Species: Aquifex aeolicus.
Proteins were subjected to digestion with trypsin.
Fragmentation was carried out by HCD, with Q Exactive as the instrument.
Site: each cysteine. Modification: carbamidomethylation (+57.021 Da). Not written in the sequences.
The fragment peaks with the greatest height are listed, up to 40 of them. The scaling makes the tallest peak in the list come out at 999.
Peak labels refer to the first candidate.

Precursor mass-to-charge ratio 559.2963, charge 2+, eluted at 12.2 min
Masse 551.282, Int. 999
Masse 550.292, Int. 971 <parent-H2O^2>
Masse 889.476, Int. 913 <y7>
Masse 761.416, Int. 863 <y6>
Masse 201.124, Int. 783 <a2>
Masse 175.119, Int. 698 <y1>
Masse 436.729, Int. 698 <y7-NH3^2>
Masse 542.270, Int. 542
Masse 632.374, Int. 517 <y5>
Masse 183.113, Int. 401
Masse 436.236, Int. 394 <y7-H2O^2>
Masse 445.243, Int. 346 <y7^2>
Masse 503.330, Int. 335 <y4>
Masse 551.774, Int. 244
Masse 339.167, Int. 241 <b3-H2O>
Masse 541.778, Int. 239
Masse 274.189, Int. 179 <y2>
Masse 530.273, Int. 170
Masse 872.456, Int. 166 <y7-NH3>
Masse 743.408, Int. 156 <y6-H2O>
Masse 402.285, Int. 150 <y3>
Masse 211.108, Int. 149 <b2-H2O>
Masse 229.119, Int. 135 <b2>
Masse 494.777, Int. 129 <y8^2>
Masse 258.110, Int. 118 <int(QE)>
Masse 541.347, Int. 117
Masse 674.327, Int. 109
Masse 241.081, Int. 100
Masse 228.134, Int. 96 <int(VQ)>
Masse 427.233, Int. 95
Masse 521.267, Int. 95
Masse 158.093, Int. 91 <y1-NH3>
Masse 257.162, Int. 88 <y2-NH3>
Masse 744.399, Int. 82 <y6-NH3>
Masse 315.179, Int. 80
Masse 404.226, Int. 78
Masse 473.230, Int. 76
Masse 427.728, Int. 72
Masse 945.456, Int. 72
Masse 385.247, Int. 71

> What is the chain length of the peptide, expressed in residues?
The peptide is 9 residues long.

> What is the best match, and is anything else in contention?
EVQEETKVR [0.99]

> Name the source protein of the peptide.
N(4)-bis(aminopropyl)spermidine synthase (bpsA, O67635), residues 10 to 18.

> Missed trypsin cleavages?
Total missed: 1 (after K7).

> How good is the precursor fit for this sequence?
theoretical_mz=559.2960; error=+0.5 ppm.